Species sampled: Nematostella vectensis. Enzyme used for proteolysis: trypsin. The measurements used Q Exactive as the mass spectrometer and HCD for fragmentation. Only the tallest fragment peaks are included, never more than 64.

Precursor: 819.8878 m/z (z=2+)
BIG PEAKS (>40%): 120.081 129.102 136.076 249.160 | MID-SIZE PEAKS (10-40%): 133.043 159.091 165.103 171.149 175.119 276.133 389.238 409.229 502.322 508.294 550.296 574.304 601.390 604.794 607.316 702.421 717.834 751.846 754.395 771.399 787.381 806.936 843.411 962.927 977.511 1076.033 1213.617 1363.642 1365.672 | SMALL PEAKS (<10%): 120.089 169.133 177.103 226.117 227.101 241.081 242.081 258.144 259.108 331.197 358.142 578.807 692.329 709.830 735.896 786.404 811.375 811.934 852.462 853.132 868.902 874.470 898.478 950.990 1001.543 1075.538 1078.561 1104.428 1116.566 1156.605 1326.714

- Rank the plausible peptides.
  FQSC[Carbamidomethyl]DDDAVVLLEK
Chance of being right: 99%
Other candidates: none

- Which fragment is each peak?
  120.081 [F immonium], 129.102 [y1-H2O], 133.043 [C(cam) immonium], 258.144 [y2-H2O], 259.108 [b2-NH3], 276.133 [b2], 389.238 [y3], 502.322 [y4], 601.390 [y5], 811.375 [precursor-NH3^2], 1001.543 [y9], 1116.566 [y10]

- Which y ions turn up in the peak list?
  y3, y4, y5, y9 and y10.

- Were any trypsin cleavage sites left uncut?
  No, none.

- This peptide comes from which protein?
  m7GpppX diphosphatase (NEMVEDRAFT_v1g243106, A7S614), residues 50 to 63.

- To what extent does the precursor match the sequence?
  The m/z should be 819.8876 in theory, so the error is +0.2 ppm.